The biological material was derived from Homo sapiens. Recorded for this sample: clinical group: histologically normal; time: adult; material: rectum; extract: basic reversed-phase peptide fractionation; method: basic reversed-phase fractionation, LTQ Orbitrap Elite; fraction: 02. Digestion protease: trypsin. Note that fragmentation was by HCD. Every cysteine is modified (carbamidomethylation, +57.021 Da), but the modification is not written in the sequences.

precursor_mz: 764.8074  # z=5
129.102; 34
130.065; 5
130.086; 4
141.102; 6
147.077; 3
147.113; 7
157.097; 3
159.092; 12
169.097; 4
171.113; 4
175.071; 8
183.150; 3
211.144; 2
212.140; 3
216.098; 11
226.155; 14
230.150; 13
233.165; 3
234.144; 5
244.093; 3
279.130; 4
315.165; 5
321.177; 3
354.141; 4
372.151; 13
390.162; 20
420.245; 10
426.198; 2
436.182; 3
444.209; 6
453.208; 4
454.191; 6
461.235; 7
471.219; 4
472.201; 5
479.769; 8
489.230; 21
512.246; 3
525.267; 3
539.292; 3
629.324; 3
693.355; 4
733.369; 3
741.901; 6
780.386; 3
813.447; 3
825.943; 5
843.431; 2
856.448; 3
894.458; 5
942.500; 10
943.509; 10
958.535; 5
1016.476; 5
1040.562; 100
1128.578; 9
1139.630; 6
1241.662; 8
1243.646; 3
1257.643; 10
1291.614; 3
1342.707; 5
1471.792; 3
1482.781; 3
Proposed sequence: VGVSSRINEWLTKTPDGNKSPAPKPSDLRPGDVSSK
Estimated probability: 90%
Mods: none; Molecular formula: C165H271N49O55; Mass error: +2.4 ppm; Species: Homo sapiens; Stretches of unproven order: V1-G2, V3-E9, K13-S20, P21-A22, P23-K24, P25-D27, L28-D32
Matched peaks:
a2: 129.102
y1-NH3: 130.086
y1: 147.113
b2: 157.097
imm. W: 159.092
y2: 234.144
y3: 321.177
y4: 420.245
y9++: 479.769
internal PDGNK: 512.246
internal PKPSD: 525.267
y12++: 629.324
y14++: 741.901
y16++: 825.943
b9: 942.500
b9 13C: 943.509
y9: 958.535
b10: 1128.578
b11: 1241.662
y12: 1257.643
b12: 1342.707
y14: 1482.781